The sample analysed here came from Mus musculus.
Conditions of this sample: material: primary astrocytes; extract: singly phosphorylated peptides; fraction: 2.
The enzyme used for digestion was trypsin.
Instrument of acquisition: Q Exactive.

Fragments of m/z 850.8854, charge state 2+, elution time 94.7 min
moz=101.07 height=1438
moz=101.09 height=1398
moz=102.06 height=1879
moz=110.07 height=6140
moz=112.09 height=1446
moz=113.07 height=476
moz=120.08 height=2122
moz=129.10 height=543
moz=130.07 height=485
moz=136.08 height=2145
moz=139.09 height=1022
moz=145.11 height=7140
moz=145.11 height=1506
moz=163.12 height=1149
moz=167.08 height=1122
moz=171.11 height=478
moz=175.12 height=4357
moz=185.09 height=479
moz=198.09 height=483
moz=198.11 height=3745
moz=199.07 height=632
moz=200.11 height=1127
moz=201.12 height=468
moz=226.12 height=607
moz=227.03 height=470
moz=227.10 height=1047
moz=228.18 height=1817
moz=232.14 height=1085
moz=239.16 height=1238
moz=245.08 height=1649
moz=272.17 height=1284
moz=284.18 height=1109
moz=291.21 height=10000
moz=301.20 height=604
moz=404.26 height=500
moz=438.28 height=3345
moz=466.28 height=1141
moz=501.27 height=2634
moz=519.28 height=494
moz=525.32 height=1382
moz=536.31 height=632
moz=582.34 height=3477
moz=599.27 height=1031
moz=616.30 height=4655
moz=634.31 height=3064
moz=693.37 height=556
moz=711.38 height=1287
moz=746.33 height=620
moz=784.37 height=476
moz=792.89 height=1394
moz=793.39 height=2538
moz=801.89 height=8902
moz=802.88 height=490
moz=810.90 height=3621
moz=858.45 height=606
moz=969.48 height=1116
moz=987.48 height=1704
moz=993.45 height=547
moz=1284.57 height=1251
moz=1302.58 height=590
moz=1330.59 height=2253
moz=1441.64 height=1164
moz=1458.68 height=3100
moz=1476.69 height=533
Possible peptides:
1) [+144.1021]-RMS[+79.9663]DEFEGSFK[+144.1021] - 0.99
Calculated monoisotopic mass: 1699.7521 Da; Mass error: +2.5 ppm; From protein: Bcl2-associated agonist of cell death (Bad, Q61337); Location: 153-163; Taxon: Mus musculus
Labelled peaks: Imm-E at 102.06, Imm-R-NH3 at 112.09, Imm-F at 120.08, cleaved tag at 145.11, y1 at 291.21, a2 at 404.26, y2 at 438.28, b3-H3PO4 at 501.27, y3 at 525.32, y4 at 582.34, b4-H3PO4 at 616.30, y5-H2O at 693.37, y5 at 711.38, p-H3PO4(2+) at 801.89, y6 at 858.45, y7-H2O at 969.48, y7 at 987.48, y10-H3PO4 at 1302.58